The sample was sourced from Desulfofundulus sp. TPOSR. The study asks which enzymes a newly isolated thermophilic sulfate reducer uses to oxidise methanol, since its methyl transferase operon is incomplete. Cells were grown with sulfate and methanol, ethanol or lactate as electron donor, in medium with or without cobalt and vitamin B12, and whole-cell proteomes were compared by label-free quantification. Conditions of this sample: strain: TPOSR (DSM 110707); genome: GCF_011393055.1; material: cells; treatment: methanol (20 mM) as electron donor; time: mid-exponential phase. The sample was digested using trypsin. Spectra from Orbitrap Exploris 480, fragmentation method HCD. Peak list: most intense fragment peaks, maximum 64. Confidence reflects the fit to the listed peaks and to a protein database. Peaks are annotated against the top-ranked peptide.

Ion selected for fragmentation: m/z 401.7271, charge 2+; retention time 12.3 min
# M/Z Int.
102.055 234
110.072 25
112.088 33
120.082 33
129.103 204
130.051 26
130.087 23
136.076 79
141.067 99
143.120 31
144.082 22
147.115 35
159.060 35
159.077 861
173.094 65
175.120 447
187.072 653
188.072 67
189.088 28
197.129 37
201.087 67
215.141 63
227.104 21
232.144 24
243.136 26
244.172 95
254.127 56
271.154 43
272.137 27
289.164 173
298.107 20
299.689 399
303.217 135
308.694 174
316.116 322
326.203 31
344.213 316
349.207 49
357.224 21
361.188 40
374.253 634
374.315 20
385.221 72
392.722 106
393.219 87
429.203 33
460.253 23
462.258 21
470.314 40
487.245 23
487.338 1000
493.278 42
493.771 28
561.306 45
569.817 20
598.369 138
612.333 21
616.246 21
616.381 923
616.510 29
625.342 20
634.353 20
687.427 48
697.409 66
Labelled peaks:
- 175.120: y1 +R
- 303.217: y2 +K
- 374.253: y3 +A
- 487.338: y4 +L
- 244.172: y4(2+)
- 616.381: y5 +E
- 308.694: y5(2+)
- 344.213: y6(2+) +A
- 187.072: b2 +DA
- 316.116: b3 +E
- 429.203: b4 +L
- 357.224: y3-NH3
- 470.314: y4-NH3
- 598.369: y5-H2O
- 299.689: y5-H2O(2+)
- 298.107: b3-H2O
- 159.077: a2
- 392.722: precursor-H2O(2+)
- 173.094: internal AE-CO
- 201.087: internal AE
- 215.141: internal EL-CO
- 243.136: internal EL
- 102.055: immonium E
- 112.088: immonium R-NH3
Possible sequences:
- DAELAKR, probability 0.99
Modifications: none
Chemical formula: C33H59N11O12
Mass error: +6.4 ppm
Explained intensity: 79%
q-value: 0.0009
Neutral mass: 801.440 Da
Termini: one end was not made by the enzyme